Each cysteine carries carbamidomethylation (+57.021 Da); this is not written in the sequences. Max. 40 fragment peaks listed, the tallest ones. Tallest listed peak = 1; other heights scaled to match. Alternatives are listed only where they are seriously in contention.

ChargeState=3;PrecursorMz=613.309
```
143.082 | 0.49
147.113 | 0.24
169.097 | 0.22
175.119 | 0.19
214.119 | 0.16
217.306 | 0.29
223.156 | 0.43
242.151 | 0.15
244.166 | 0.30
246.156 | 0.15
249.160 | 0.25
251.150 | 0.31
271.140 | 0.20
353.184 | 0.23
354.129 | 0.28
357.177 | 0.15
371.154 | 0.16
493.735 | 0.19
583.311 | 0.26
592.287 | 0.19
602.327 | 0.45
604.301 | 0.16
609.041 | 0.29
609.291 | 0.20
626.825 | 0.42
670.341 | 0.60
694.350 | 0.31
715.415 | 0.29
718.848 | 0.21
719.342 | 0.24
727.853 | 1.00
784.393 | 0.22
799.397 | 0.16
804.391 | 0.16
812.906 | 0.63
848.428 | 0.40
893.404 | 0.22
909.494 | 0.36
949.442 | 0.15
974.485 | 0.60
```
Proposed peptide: AAAGLDSSGAQGHLGELQR
Certainty: 99%
PTMs: none
Molecular formula: C75H124N26O28
Calculated monoisotopic mass: 1836.9078 Da
Bond coverage: 11 of 18
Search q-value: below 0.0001
From protein: Myosin IXB (MYO9B, E1BNV7)
Residues: 716-734
Neutral mass: 1836.905 Da
Fragment assignments: 727.853 y14²⁺ | 812.906 y16²⁺ | 670.341 y13²⁺ | 143.082 b2 | 602.327 y5 | 223.156 HL-CO internal | 626.825 y12²⁺ | 848.428 y17²⁺ | 909.494 y8 | 251.150 HL internal | 715.415 y6 | 583.311 y11²⁺ | 719.342 y14-NH3²⁺ | 784.393 y15²⁺ | 718.848 y14-H2O²⁺ | 271.140 b4 | 175.119 y1 | 214.119 b3 | 804.391 y16-NH3²⁺ | 357.177 AGLD internal | 242.151 LQ internal

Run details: The specimen is from Bos taurus. Sample details: material: testes parenchyma. Cleavage enzyme: trypsin. Spectra were recorded on Q Exactive using HCD fragmentation.